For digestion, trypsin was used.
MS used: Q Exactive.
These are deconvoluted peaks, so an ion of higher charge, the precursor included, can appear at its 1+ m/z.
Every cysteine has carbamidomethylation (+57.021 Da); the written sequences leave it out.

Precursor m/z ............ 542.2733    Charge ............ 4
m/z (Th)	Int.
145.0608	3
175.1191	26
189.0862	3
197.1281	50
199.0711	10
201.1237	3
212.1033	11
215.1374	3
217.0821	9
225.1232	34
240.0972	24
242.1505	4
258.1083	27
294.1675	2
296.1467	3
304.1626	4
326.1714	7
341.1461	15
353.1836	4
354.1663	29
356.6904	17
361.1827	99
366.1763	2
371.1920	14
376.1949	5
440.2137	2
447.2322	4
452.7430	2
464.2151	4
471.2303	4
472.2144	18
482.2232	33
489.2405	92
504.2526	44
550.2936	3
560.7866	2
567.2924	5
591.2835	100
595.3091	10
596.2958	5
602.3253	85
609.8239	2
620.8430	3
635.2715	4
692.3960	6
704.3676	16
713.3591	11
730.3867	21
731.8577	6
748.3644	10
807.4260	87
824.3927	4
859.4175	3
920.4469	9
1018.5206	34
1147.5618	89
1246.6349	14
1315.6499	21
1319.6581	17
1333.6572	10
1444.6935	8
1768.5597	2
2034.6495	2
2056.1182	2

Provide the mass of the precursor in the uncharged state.
In daltons, 2165.064, from (m/z − 1.00728) × 4.

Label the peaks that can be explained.
y1 175.1191
y3 376.1949
y4 447.2322
y5 504.2526
y6 591.2835
y6^2 296.1467
y7 704.3676
y9 920.4469
b2 294.1675
b5 692.3960
b6 807.4260
b7^2 452.7430
b8 1018.5206
b9 1147.5618
b10 1246.6349
b11 1333.6572
b12^2 731.8577
b11-18 1315.6499
b12-18 1444.6935
int(SG) 145.0608
int(SE-28) 189.0862
int(SE-18) 199.0711
int(IS) 201.1237
int(PN) 212.1033
int(SE) 217.0821
int(LDP) 326.1714
int(PNE) 341.1461
int(LDPN) 440.2137

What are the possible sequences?
HRVWLDPNEVSEISGANSR (0.99)

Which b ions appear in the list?
b2, b5, b6, b7, b8, b9, b10, b11 and b12.

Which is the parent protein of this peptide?
Large ribosomal subunit protein eL19 (rpl-19, O02639), residues 20 to 38.

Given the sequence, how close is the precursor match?
The calculated m/z comes out at 542.2726, for an error of +1.3 ppm.

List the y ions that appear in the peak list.
y1, y3, y4, y5, y6, y7 and y9.